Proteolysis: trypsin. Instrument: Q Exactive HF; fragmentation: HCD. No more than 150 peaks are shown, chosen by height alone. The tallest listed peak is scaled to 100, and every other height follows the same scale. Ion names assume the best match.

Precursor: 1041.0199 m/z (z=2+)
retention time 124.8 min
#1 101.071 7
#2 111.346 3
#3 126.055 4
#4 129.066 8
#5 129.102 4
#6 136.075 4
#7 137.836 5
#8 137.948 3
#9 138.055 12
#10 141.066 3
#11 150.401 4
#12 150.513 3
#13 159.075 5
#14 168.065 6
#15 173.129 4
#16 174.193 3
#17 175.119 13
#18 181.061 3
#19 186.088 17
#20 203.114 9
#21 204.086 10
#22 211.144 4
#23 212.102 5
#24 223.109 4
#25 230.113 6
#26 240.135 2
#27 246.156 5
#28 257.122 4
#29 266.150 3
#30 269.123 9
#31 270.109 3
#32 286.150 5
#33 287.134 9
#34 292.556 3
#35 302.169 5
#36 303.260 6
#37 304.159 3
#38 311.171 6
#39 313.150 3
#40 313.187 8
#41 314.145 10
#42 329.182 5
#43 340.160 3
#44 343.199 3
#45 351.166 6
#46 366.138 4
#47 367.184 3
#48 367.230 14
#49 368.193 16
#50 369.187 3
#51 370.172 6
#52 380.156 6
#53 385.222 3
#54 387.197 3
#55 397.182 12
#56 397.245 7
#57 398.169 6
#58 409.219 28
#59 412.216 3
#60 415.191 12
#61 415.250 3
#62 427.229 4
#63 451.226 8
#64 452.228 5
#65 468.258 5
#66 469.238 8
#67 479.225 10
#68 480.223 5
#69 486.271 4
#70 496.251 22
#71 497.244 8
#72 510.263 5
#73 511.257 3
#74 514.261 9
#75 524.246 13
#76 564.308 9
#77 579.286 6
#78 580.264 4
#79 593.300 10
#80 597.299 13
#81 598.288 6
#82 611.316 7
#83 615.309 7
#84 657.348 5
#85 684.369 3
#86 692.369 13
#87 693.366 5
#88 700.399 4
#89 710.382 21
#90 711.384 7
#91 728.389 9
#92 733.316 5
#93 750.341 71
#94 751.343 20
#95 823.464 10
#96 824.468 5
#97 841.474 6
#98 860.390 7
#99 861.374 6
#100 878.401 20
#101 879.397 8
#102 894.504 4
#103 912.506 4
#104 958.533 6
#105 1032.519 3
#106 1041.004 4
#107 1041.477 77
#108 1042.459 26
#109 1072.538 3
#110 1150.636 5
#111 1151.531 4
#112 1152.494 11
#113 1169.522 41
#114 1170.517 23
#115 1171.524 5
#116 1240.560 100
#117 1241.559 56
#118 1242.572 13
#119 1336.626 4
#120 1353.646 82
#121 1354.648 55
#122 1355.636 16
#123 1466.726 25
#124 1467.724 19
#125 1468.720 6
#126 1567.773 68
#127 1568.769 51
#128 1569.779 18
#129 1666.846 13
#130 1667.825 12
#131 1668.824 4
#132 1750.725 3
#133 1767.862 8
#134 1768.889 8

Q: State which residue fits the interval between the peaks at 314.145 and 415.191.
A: Between the peaks lies a gap of 101.046, matching threonine (T), for which the residue mass is 101.048.

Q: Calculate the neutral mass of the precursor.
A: In daltons, 2080.025, from (m/z − 1.00728) × 2.

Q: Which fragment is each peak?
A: a2 (101.07), b2 (129.07), Imm-Y (136.08), y1 (175.12), b3 (186.09), internal QT-H2O (212.10), internal QT (230.11), y2 (246.16), internal AGQ (257.12), internal GQT-H2O (269.12), a4 (286.15), internal GQT (287.13), internal TVT (302.17), internal QTV-H2O (311.17), internal IAQ (313.19), b4 (314.15), internal QTV (329.18), a5 (387.20), b5-H2O (397.18), b5-NH3 (398.17), y3 (409.22), b5 (415.19), b6-H2O (496.25), b6 (514.26), y4 (524.25), b7-H2O (597.30), b7-NH3 (598.29), b7 (615.31), a8 (700.40), b8-H2O (710.38), b8-H2O 13C (711.38), b8 (728.39), y6-NH3 (733.32), y6 (750.34), y6 13C (751.34), b9-H2O (823.46), b9-H2O 13C (824.47), b9 (841.47), y7-H2O (860.39), y7-NH3 (861.37), y7 (878.40), y7 13C (879.40), b10-H2O (894.50), b10 (912.51), y9-NH3 (1152.49), y9 (1169.52), y9 13C (1170.52), y9 13C2 (1171.52), y10 (1240.56), y10 13C (1241.56), y10 13C2 (1242.57), y11-NH3 (1336.63), y11 (1353.65), y11 13C (1354.65), y12 (1466.73), y12 13C (1467.72), y12 13C2 (1468.72), y13 (1567.77), y13 13C (1568.77), y13 13C2 (1569.78), y14 (1666.85)

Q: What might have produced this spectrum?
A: GAGQTVTIIAQYQPEDYAR
Certainty: firm, 99%

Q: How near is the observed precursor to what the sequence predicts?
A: The deviation from the calculated m/z of 1041.0185 is +1.3 ppm.